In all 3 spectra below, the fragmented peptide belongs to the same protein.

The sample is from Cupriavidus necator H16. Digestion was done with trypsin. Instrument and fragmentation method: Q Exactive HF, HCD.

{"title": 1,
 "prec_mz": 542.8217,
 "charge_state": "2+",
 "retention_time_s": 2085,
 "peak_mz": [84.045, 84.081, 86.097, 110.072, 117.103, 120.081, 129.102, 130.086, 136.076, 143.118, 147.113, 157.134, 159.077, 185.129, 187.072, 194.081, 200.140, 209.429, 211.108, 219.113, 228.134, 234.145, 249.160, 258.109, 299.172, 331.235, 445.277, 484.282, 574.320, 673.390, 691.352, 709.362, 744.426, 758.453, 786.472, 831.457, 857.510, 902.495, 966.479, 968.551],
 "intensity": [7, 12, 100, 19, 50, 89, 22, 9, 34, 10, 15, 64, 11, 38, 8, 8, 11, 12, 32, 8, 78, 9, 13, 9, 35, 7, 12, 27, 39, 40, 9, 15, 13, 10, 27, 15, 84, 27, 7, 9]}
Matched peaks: 86.097 -> imm. L/I | 857.510 -> y8 | 228.134 -> b2 | 157.134 -> internal AL-CO | 673.390 -> y6 | 574.320 -> y5 | 185.129 -> internal AL | 299.172 -> b3 | 211.108 -> b2-NH3 | 484.282 -> y9-H2O++ | 786.472 -> y7 | 129.102 -> y1-H2O | 147.113 -> y1 | 84.081 -> imm. K-NH3 | 445.277 -> y4 | 200.140 -> a2 | 968.551 -> y9-NH3 | 130.086 -> y1-NH3 | 84.045 -> imm. E-H2O | 331.235 -> y3
Peptide matches: {"VQALVENLAK": 0.99}

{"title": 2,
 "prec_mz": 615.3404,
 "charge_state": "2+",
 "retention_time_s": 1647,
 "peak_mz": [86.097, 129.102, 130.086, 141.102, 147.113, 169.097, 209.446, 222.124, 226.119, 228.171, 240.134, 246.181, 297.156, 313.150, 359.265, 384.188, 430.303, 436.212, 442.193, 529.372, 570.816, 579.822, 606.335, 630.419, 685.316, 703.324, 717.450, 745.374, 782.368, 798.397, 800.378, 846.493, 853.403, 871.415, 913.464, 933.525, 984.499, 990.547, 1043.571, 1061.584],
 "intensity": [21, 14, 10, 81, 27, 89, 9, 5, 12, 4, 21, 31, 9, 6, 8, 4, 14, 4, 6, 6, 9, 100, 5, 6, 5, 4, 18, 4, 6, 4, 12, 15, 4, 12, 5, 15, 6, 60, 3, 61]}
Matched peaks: 579.822 -> y12++ | 169.097 -> b2 | 141.102 -> a2 | 1061.584 -> y11 | 990.547 -> y10 | 246.181 -> y2 | 147.113 -> y1 | 240.134 -> b3 | 86.097 -> imm. L/I | 717.450 -> y7 | 933.525 -> y9 | 846.493 -> y8 | 129.102 -> y1-H2O | 430.303 -> y4 | 226.119 -> internal PAG | 871.415 -> b10 | 800.378 -> b9 | 130.086 -> y1-NH3 | 570.816 -> y12-H2O++ | 297.156 -> b4 | 359.265 -> y3 | 630.419 -> y6 | 442.193 -> internal PAGSE | 782.368 -> b9-H2O | 313.150 -> internal PAGS | 529.372 -> y5 | 984.499 -> b11 | 222.124 -> b3-H2O | 606.335 -> parent-H2O++ | 853.403 -> b10-H2O | 228.171 -> y2-H2O | 384.188 -> b5 | 1043.571 -> y11-H2O
Peptide matches: {"APAGSESTVAIVK": 0.99}

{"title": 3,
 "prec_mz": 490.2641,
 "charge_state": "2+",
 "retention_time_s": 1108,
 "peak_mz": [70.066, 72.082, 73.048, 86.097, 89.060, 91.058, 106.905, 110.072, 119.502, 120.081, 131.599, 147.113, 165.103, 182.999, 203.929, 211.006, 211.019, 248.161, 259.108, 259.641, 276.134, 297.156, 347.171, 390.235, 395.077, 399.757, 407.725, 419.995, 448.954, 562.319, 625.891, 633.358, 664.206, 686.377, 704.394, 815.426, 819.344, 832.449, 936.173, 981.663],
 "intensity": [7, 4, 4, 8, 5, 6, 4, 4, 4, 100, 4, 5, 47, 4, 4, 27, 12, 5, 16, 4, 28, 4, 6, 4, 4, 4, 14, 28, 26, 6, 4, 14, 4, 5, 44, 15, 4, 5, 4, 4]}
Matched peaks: 120.081 -> imm. F | 704.394 -> y8 | 276.134 -> b2 | 259.108 -> b2-NH3 | 815.426 -> y9-NH3 | 407.725 -> y9-H2O++ | 633.358 -> y7 | 562.319 -> y6 | 347.171 -> b3 | 686.377 -> y8-H2O | 832.449 -> y9 | 147.113 -> y1 | 248.161 -> y2 | 390.235 -> y4
Peptide matches: {"FQAAATAATK": 0.99}

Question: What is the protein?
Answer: Phasin (phaP1, Q0KBV4).

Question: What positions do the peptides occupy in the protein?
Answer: VQALVENLAK (112-121), APAGSESTVAIVK (123-135), FQAAATAATK (163-172).

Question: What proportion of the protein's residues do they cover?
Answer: 33 of the 192 residues, or 17%.